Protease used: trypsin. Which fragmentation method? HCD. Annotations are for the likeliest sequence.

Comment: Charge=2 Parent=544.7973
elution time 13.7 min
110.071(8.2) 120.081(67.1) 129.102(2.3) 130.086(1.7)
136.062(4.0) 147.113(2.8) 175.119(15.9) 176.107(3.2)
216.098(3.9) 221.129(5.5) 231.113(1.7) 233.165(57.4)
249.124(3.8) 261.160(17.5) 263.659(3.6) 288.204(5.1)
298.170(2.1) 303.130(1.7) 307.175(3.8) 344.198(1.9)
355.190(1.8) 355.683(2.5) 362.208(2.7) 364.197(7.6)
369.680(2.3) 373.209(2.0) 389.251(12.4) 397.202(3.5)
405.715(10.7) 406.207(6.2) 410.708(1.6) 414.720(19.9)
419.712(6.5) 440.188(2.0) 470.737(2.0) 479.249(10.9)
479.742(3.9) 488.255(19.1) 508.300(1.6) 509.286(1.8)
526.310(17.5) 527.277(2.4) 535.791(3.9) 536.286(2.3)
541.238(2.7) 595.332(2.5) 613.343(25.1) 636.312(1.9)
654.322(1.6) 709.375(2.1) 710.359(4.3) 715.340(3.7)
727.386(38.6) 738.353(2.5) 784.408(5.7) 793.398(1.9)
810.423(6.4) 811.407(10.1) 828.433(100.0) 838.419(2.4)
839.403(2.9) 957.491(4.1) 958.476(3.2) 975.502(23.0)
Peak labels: 175.119 [y(1) +R] | 288.204 [y(2) +I] | 389.251 [y(3) +T] | 526.310 [y(4) +H] | 263.659 [y(4)²⁺] | 613.343 [y(5) +S] | 307.175 [y(5)²⁺] | 727.386 [y(6) +N] | 364.197 [y(6)²⁺] | 828.433 [y(7) +T] | 414.720 [y(7)²⁺] | 975.502 [y(8) +F] | 488.255 [y(8)²⁺] | 261.160 [b(2) +LF] | 362.208 [b(3) +T] | 508.300 [y(4)-H2O] | 509.286 [y(4)-NH3] | 595.332 [y(5)-H2O] | 298.170 [y(5)-H2O²⁺] | 709.375 [y(6)-H2O] | 710.359 [y(6)-NH3] | 355.190 [y(6)-H2O²⁺] | 355.683 [y(6)-NH3²⁺] | 810.423 [y(7)-H2O] | 811.407 [y(7)-NH3] | 405.715 [y(7)-H2O²⁺] | 406.207 [y(7)-NH3²⁺] | 957.491 [y(8)-H2O] | 958.476 [y(8)-NH3] | 479.249 [y(8)-H2O²⁺] | 479.742 [y(8)-NH3²⁺] | 344.198 [b(3)-H2O] | 233.165 [a(2)] | 535.791 [precursor-H2O²⁺] | 536.286 [precursor-NH3²⁺] | 216.098 [internal-TN] | 221.129 [internal-FT-CO] | 231.113 [internal-FT-H2O] | 249.124 [internal-FT] | 303.130 [internal-TNS] | 440.188 [internal-TNSH] | 110.071 [immonium H] | 120.081 [immonium F]
Sequence: LFTNSHTIR
Posterior probability: 0.99
Runners-up: -
Modifications: none
Molecular formula: C48H77N15O14
Calculated mass: 1087.5774 Da
Precursor mass error: +2.4 ppm
Intensity explained: 90%
Cleavages seen: 8 of 8
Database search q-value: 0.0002
Order not shown by the fragments: none